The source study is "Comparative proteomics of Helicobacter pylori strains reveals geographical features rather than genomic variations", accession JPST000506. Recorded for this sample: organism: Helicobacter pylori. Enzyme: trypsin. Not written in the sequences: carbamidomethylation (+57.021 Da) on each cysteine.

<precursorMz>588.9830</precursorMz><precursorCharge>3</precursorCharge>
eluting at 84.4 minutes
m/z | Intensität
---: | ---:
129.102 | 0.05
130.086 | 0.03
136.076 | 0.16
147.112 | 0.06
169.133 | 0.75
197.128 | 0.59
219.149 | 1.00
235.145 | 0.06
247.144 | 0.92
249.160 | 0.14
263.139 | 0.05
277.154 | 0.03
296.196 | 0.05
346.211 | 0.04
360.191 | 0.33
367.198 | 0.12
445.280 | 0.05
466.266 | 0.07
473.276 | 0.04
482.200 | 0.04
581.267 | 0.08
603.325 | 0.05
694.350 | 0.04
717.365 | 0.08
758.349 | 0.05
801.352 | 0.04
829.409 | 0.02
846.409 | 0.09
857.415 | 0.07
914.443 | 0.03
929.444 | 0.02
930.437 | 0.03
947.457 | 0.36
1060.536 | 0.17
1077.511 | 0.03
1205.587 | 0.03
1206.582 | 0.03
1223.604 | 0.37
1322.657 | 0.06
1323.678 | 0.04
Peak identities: {"y_1": 147.112, "y_3": 367.198, "y_4": 466.266, "y_5": 603.325, "y_6": 717.365, "y_7": 846.409, "y_8": 947.457, "y_9": 1060.536, "y_10": 1223.604, "b_2": 247.144, "b_3": 346.211, "y_1-H2O": 129.102, "y_1-NH3": 130.086, "y_8-H2O": 929.444, "y_8-NH3": 930.437, "y_10-H2O": 1205.587, "y_10-NH3": 1206.582, "a_2": 219.149, "VP-CO internal": 169.133, "VP internal": 197.128, "VY-CO internal": 235.145, "YI-CO internal": 249.160, "VY internal": 263.139, "YI internal": 277.154, "VPV internal": 296.196, "PVY internal": 360.191, "PVYI internal": 473.276, "TENH internal": 482.200, "Imm-Y": 136.076}
Top hit: VFVPVYITENHVGYK
Certainty: confident, 99%
Mass error: +1.4 ppm | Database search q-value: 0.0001 | Protein match: Small ribosomal subunit protein uS19 (rpsS, Q9ZJR7) | Protein's organism: Helicobacter pylori | Residues whose order the peaks leave open: V1-F2, P4-V5, G13-Y14